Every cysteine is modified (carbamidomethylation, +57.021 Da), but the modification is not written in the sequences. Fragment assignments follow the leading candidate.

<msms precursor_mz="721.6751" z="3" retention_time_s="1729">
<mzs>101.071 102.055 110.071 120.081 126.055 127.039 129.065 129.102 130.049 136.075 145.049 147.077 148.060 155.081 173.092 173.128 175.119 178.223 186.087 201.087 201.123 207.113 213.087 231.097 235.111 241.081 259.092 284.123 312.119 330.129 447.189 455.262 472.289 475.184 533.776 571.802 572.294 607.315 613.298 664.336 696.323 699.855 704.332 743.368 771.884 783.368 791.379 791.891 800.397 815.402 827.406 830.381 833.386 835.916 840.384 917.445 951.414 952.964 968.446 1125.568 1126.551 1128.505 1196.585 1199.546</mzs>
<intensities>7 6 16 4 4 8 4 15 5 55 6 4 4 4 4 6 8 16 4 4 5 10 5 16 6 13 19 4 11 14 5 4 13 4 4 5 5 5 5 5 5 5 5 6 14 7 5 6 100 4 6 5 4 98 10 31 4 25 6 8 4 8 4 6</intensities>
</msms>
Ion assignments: y1 = 175.12, y4 = 472.29, y11++ = 571.80, y12++ = 607.32, y13++ = 664.34, y14++ = 699.86, y15++ = 743.37, y16++ = 771.88, y17++ = 800.40, y18++ = 835.92, y19++ = 917.45, y20++ = 952.96, b2 = 259.09, b3 = 330.13, y4-NH3 = 455.26, y8-NH3 = 815.40, y11-NH3 = 1125.57, y12-NH3 = 1196.59, y17-H2O++ = 791.38, y17-NH3++ = 791.89, y18-NH3++ = 827.41, b2-H2O = 241.08, b3-H2O = 312.12, b4-H2O = 475.18, a1 = 102.06, a2 = 231.10, int(AG-CO) = 101.07, int(AG) = 129.07, int(EA-CO) = 173.09, int(TV-CO) = 173.13, int(AN) = 186.09, int(EA) = 201.09, int(TV) = 201.12, immonium Y = 136.08
Call: EEAYAGGSANAPRGGSSEPTVR
Reliability: 99%
Modifications: none
Chemical formula: C88H139N29O35
Theoretical neutral mass: 2161.9988 Da
Precursor error: +2.1 ppm
Intensity explained: 73%
Bond coverage: 12 of 21
Source protein: Predicted protein (LOC123448744, F2DIC8)

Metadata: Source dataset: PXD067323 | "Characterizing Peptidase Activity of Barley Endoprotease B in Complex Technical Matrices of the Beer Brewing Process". Organisms in this study: Hordeum vulgare subsp. vulgare and Komagataella phaffii. A protease was not used on the sample before the peptides were measured. MS/MS on Orbitrap Fusion Lumos, fragmentation by HCD.